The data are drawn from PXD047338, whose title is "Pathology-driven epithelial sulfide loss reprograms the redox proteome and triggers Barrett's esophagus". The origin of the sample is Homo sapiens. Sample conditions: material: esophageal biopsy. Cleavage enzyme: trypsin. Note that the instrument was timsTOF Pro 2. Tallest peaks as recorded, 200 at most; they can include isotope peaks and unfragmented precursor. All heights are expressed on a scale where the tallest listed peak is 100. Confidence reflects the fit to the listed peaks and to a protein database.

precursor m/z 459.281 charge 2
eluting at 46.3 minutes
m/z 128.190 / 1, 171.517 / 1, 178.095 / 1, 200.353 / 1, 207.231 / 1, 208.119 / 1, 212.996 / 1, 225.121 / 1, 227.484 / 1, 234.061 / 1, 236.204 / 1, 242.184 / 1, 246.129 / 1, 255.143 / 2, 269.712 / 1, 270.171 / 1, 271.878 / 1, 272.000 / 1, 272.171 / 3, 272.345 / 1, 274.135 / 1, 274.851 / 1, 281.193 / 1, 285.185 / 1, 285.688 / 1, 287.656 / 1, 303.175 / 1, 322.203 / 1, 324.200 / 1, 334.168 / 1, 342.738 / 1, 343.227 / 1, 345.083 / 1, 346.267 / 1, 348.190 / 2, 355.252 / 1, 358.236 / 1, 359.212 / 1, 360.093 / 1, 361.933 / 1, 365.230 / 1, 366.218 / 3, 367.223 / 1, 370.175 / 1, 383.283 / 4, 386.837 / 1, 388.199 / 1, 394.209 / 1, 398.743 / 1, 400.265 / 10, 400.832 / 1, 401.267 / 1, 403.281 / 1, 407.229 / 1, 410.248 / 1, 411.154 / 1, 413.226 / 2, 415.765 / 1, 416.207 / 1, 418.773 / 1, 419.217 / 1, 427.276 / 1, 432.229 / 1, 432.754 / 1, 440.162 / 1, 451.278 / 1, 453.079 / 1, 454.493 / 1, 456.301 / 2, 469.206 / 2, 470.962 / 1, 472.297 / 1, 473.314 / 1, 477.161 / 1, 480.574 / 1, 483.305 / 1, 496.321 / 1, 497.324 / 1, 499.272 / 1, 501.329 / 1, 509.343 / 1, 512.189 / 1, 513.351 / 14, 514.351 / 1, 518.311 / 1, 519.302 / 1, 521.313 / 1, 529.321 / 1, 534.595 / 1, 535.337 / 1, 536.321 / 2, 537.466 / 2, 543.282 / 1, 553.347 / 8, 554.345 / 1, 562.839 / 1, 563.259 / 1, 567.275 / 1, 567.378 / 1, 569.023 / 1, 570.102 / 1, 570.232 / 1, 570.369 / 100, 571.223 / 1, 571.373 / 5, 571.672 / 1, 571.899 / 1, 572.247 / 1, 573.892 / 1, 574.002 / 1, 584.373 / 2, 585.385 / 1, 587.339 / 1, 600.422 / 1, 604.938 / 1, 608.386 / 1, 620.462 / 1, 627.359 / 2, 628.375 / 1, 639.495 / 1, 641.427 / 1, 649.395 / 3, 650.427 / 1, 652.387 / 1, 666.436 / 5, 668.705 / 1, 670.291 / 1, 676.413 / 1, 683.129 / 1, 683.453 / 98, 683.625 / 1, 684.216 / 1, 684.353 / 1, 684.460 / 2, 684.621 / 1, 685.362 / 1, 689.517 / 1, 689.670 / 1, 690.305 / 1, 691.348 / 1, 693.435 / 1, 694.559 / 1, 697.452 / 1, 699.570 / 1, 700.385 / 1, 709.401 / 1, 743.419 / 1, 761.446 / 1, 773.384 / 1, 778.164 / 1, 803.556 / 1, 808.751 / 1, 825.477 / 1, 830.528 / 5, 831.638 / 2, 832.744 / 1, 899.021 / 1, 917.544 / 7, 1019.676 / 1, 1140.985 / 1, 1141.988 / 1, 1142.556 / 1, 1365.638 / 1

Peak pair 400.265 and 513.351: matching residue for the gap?
The separation is 113.086, consistent with leucine or isoleucine (L/I) at residue mass 113.084.

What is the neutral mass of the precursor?
First m/z − 1.00728, then × 2: 916.547 Da.

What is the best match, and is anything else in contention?
1) SFLGLKPR, probability 99%

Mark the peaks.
[(272.171, "y2"), (400.265, "y3"), (513.351, "y4"), (570.369, "y5"), (285.688, "y5++"), (683.453, "y6"), (830.528, "y7"), (415.765, "y7++"), (348.190, "b3"), (255.143, "y2-NH3"), (496.321, "y4-NH3"), (553.347, "y5-NH3"), (628.375, "b6-H2O"), (242.184, "internal LK"), (401.267, "y3 13C"), (514.351, "y4 13C"), (554.345, "y5-NH3 13C"), (571.373, "y5 13C")]

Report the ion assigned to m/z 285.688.
The ion y5++ gives the peak at m/z 285.688; it corresponds to the last 5 residues (GLKPR), charge 2+.

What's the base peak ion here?
Ion: y5. m/z: 570.369. Corresponds to the last 5 residues (GLKPR), charge 1+.

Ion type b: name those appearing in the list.
b3.

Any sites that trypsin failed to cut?
Count: 0.